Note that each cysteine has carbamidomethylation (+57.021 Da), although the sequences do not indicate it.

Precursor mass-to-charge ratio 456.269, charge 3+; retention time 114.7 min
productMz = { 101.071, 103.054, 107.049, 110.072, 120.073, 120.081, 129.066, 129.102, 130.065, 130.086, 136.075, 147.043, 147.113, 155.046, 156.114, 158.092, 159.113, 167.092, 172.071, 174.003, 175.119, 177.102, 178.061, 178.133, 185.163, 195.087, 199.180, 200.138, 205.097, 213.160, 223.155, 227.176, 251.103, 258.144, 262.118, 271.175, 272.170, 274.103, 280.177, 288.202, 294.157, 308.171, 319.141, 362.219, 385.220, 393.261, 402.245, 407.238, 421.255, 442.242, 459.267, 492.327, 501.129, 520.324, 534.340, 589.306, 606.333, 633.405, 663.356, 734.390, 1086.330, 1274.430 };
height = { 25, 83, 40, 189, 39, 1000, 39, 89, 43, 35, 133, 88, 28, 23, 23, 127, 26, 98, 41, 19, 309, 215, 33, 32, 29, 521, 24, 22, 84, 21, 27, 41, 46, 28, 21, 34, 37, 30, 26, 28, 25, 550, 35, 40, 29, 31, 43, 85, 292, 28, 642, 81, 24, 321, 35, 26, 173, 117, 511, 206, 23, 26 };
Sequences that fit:
#1 GHILVLAGFGNLR, 99%
PTMs: none; Elemental formula: C63H103N19O15; Theoretical neutral mass: 1365.7881 Da; Share of listed intensity explained: 83%; Backbone bonds with an ion: 11 of 12; From protein: Eukaryotic translation initiation factor 2A (EIF2A, Q9BY44); Residues: 326-338; Neutral mass: 1365.785 Da; Residues the ladder does not order: G1-H2
Peak annotations: 101.071 = AG-CO internal; 110.072 = imm H; 120.081 = imm F; 129.066 = AG internal; 158.092 = y1-NH3; 167.092 = a2; 172.071 = GN internal; 175.119 = y1; 177.102 = GF-CO internal; 185.163 = LV-CO internal; 195.087 = b2; 199.180 = IL-CO internal; 205.097 = GF internal; 213.160 = LV internal; 227.176 = IL internal; 262.118 = GFG internal; 271.175 = y2-NH3; 280.177 = a3; 288.202 = y2; 308.171 = b3; 319.141 = FGN internal; 385.220 = y3-NH3; 393.261 = a4; 402.245 = y3; 421.255 = b4; 442.242 = y4-NH3; 459.267 = y4; 492.327 = a5; 520.324 = b5; 589.306 = y5-NH3; 606.333 = y5; 633.405 = b6; 663.356 = y6; 734.390 = y7

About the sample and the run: Species sampled: Homo sapiens. Fragmentation: HCD.